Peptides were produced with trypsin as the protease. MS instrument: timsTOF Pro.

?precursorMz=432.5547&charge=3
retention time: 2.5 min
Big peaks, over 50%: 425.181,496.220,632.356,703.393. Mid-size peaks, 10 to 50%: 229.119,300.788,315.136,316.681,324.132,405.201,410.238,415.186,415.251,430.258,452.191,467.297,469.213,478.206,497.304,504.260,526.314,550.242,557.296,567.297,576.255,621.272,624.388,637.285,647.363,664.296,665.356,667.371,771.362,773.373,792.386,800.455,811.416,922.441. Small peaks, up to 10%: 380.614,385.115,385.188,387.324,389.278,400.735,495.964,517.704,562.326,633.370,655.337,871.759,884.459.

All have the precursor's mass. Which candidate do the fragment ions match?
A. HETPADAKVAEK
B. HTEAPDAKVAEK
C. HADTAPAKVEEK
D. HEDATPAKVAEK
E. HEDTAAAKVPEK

C fits best. Matches (b and y ions) = 0 for A, 0 for B, 12 for C, 0 for D and 0 for E.

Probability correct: 99%
Annotation:
  229.119 int VE
  316.681 y5++
  324.132 b3
  400.735 y7++
  405.201 y3
  425.181 b4
  478.206 b5-H2O
  496.220 b5
  504.260 y4
  632.356 y5
  664.296 b7
  703.393 y6
  792.386 b8
  800.455 y7